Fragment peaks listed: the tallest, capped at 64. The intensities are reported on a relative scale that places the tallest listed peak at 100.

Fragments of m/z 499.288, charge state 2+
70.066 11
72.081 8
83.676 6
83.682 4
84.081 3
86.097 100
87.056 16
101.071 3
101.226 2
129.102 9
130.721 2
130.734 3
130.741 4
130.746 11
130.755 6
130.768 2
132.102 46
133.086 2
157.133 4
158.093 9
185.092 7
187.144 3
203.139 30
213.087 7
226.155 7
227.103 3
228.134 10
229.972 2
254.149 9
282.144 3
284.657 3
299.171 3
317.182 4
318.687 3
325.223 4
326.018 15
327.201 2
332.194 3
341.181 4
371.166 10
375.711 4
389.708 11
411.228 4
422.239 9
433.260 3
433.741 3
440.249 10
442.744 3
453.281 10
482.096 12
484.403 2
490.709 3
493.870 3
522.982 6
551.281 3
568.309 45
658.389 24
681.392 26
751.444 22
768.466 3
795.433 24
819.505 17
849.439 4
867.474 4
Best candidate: DPKVQINAI, confident
Chemical formula: C44H76N12O14 | Matched intensity: 66% | Bonds covered: 7 of 8 | Order not shown by the fragments: D1-P2
What each peak is: 70.066 (imm. P); 72.081 (imm. V); 84.081 (imm. K-17); 86.097 (imm. L/I); 87.056 (imm. N); 101.071 (imm. Q); 132.102 (y1); 185.092 (a2); 203.139 (y2); 213.087 (b2); 226.155 (int PK); 228.134 (int VQ); 284.657 (b5^2+); 299.171 (y3-18); 317.182 (y3); 325.223 (int PKV); 332.194 (b6-18^2+); 341.181 (b3); 389.708 (b7-17^2+); 422.239 (b4-18); 433.260 (y8-17^2+); 433.741 (b8^2+); 440.249 (b4); 453.281 (int PKVQ); 551.281 (b5-17); 568.309 (b5); 681.392 (b6); 768.466 (y7-17); 795.433 (b7); 849.439 (b8-17)

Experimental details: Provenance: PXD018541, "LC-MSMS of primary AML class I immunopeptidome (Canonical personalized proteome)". Biological source: Homo sapiens. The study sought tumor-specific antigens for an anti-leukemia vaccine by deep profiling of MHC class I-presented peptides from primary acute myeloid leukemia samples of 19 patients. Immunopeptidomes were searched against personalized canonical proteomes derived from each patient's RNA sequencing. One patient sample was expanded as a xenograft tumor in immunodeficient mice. The sample: material: leukemic blasts; clinical group: acute myeloid leukemia; extract: MHC class I peptides. Note that the peptides were measured with no protease digestion. Source instrument: Q Exactive HF.